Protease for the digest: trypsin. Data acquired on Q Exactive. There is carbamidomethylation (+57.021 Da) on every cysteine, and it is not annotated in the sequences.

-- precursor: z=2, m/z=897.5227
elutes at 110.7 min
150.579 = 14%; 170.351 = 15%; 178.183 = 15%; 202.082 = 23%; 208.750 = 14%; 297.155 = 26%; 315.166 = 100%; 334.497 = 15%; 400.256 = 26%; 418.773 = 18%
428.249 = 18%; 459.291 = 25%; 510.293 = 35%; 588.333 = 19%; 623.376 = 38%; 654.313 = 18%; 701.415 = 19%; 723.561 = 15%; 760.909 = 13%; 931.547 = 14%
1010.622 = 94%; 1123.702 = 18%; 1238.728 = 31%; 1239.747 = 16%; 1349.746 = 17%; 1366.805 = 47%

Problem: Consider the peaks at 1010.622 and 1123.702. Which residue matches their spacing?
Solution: Spacing 113.080 -> leucine or isoleucine (L/I), residue mass 113.084.

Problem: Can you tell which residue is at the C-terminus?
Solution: K, lysine.

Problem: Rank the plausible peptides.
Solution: ISNIQDILPVLEAIQK
Conf.: 99%
Other contenders: none close

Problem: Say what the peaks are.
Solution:
  202.082 int. SN
  297.155 b3-H2O
  315.166 b3
  400.256 a4
  428.249 b4
  459.291 y4
  510.293 int. PVLEA
  588.333 y5
  623.376 int. PVLEAI
  654.313 b6-NH3
  701.415 y6
  1010.622 y9
  1123.702 y10
  1238.728 y11

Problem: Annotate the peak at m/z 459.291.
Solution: That's y4 at m/z 459.291, in other words the last 4 residues (AIQK), charge 1+.

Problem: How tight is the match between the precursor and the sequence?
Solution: The mass error is +0.6 ppm, as the calculated m/z is 897.5222.